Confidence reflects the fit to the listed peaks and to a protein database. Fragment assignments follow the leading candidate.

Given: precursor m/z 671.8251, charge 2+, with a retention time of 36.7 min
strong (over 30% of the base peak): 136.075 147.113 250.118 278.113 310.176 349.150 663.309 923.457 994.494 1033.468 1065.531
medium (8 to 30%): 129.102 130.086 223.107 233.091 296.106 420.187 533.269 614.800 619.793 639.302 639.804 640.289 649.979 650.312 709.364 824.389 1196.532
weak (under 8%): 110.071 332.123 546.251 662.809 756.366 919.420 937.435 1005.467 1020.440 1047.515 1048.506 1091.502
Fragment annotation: 129.102: y1-H2O; 130.086: y1-NH3; 136.075: imm(Y); 147.113: y1; 250.118: a2; 278.113: b2; 310.176: y2; 332.123: b3-NH3; 349.150: b3; 420.187: b4; 533.269: y10 2+; 614.800: y11 2+; 663.309: prec-NH3 2+; 709.364: y6; 824.389: y7; 923.457: y8; 994.494: y9; 1005.467: a10; 1033.468: b10; 1047.515: y10-H2O; 1048.506: y10-NH3; 1065.531: y10; 1196.532: b11
Hits:
1. NYAAVDRGGEYK, 99%
Formula: C58H87N17O20
Theoretical neutral mass: 1341.6313 Da
Error: +3.2 ppm
Bonds covered: 8 of 11
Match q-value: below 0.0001
Neutral mass: 1341.636 Da
Order not shown by the fragments: R7-E10

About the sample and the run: Enzyme: trypsin. Peptides were fragmented with HCD and the spectra were recorded on Orbitrap Exploris 480.